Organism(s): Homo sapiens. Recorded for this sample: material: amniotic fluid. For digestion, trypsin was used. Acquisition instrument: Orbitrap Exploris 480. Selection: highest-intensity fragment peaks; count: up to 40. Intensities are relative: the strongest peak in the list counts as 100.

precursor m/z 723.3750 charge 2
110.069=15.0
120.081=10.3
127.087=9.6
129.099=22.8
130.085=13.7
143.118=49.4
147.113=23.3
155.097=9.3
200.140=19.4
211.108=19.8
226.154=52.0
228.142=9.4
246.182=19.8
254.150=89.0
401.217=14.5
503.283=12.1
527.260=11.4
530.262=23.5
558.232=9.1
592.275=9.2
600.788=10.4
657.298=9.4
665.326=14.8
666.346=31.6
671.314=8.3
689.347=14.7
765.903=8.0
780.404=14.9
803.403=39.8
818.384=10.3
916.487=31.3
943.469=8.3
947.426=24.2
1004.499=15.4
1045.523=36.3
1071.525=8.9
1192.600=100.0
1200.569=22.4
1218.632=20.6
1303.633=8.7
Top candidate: (+26)-VQFELHYQEVK
Probability: 0.90
PTMs: an acetaldehyde adduct on the N-terminus
Precursor error: +0.3 ppm
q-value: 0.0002
Protein match: Inter-alpha-trypsin inhibitor heavy chain H2 (ITIH2, P19823)
Location: 177-187
Observed mass: 1444.735 Da
Peak assignments: 147.113 -> y1, 246.182 -> y2, 503.283 -> y4, 666.346 -> y5, 803.403 -> y6, 916.487 -> y7, 1045.523 -> y8, 1192.600 -> y9, 254.150 -> b2, 401.217 -> b3, 530.262 -> b4, 780.404 -> b6, 943.469 -> b7, 1071.525 -> b8, 1200.569 -> b9, 600.788 -> b9++, 130.085 -> y1-NH3, 1303.633 -> y10-NH3, 527.260 -> b8-H2O++, 592.275 -> b9-NH3++, 226.154 -> a2, 558.232 -> internal HYQE, 120.081 -> immonium F